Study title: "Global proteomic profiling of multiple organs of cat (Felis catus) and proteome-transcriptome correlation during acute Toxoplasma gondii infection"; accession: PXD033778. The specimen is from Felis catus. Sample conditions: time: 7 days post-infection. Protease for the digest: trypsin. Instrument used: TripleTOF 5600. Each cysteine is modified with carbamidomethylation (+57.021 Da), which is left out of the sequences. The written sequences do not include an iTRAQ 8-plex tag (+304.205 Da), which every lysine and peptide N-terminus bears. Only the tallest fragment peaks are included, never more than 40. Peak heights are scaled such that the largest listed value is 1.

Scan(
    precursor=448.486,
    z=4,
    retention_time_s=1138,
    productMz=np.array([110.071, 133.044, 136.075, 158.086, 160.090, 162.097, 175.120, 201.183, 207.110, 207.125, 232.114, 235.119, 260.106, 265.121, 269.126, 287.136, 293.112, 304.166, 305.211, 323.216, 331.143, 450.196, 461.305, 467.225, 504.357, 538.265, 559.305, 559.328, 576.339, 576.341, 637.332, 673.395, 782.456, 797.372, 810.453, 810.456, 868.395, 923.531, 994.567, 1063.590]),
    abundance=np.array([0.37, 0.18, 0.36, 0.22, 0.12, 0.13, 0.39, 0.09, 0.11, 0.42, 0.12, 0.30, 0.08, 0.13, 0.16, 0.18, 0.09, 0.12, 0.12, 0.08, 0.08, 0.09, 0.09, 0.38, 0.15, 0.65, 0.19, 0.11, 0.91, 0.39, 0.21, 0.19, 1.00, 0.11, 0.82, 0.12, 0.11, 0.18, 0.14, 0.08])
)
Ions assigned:
y1 +R 175.12
y2 +E 304.17
y3 +Y 467.23
y4 +A 538.27
y5 +V 637.33
y6 +C 797.37
y7 +A 868.40
b1 +R 461.31
b2 +D 576.34
b3 +P 673.40
b4 +H 810.45
b5 +L 923.53
b6 +A 994.57
y2-17 287.14
y3-17 450.20
b2-17 559.31
a4 782.46
int PH-28 207.13
int CV-28 232.11
int PH 235.12
int CV 260.11
int YE 293.11
int ACV 331.14
imm H 110.07
imm C(cam) 133.04
imm Y 136.08
intact tag 305.21
Assignment: RDPHLACVAYER 99%
Chemical formula: C70[13C]7H123N24[15N]O22S | Calculated mass: 1789.9200 Da | Intensity explained: 75% | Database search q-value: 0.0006 | Neutral mass: 1789.915 Da | Residues whose order the peaks leave open: none